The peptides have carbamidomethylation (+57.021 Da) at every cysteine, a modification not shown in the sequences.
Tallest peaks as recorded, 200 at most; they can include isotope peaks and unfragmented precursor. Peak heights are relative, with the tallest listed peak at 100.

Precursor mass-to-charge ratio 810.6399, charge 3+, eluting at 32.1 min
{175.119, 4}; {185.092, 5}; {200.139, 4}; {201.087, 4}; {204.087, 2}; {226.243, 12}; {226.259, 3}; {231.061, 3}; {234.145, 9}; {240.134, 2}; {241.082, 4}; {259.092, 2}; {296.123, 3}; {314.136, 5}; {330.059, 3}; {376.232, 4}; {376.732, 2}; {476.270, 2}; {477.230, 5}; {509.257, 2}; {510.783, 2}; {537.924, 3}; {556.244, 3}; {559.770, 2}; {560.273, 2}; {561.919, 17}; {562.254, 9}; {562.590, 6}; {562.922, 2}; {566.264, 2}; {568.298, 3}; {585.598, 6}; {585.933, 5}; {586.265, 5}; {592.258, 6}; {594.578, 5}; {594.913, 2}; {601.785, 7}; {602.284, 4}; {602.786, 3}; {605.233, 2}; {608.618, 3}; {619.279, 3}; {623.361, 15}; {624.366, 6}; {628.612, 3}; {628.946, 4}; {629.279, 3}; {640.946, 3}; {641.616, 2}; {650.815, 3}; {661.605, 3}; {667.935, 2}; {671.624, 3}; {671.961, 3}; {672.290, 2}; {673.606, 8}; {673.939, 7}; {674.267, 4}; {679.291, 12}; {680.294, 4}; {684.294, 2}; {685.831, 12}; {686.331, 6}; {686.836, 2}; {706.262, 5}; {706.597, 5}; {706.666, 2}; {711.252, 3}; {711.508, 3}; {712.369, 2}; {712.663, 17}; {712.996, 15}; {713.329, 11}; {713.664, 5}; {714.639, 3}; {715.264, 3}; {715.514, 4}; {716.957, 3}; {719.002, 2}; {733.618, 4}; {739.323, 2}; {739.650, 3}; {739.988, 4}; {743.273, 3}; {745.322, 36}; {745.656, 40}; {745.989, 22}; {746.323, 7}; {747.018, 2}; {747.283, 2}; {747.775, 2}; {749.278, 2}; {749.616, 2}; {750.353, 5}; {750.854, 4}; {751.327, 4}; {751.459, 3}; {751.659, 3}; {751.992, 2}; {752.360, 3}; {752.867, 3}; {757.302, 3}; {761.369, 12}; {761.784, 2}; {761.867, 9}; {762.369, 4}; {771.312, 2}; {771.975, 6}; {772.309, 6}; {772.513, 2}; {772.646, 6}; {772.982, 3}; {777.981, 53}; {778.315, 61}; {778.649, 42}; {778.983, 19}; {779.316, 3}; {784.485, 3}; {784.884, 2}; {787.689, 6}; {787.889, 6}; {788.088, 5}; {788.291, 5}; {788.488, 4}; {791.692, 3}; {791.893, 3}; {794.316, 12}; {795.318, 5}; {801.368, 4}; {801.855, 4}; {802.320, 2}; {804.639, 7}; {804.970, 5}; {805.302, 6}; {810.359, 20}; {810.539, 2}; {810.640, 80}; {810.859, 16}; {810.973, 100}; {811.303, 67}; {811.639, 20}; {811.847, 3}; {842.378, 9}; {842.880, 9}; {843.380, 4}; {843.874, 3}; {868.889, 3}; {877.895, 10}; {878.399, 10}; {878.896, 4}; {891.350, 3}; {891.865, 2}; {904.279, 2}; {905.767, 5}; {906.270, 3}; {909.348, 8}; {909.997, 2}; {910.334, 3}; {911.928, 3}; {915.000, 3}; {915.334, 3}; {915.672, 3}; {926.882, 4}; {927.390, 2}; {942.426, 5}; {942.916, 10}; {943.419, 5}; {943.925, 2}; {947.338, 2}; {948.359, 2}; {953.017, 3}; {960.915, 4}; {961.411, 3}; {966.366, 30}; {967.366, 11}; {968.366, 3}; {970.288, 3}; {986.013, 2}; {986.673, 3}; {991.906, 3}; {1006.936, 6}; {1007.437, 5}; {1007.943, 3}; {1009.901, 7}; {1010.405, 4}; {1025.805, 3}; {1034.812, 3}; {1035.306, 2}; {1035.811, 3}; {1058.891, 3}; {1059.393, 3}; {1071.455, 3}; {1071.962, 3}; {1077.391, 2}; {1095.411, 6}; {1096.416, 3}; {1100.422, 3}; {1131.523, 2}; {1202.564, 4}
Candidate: SPEPHDS(+79.97)S(+79.97)EADS(+79.97)AEKPTHIR [about even, 60%]
Interpreted peaks:
parent^3 13C	810.973
parent^3	810.640
parent^3 13C2	811.303
parent-98^3 13C	778.315
parent-98^3	777.981
parent-98^3 13C2	778.649
parent^3 13C3	811.639
parent-98^3 13C3	778.983
y5	623.361
parent-18^3	804.639
y17-98^2	1009.901
y5 13C	624.366
parent-18^3 13C2	805.302
y17^3	706.262
b3	314.136
b2	185.092
y17^3 13C	706.597
parent-18^3 13C	804.970
y1	175.119
y6^2	376.232
y17-98^2 13C	1010.405
y17^2 13C	1059.393
y17^2	1058.891
b3-18	296.123
y10-98^2	568.298
y6	751.459
y9^2 13C	560.273
y8^2	476.270
y18^3 13C	749.616
y6^2 13C	376.732
b15^2	904.279
y9-98^2	510.783
y18^3	749.278
y9^2	559.770

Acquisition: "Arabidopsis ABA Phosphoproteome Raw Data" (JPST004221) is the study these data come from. Sampled organism(s): Arabidopsis thaliana. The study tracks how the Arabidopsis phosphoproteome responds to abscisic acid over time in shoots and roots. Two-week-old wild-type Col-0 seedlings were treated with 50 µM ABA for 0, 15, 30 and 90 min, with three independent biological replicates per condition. The sample: strain: Col-0; genotype: wild type; material: root; treatment: abscisic acid (ABA); dose: 50 µM; time: 0 min; extract: phosphopeptide enrichment (HAMMOC). Proteins were digested with trypsin. The peptide ions were fragmented by HCD; the mass spectrometer was Q Exactive.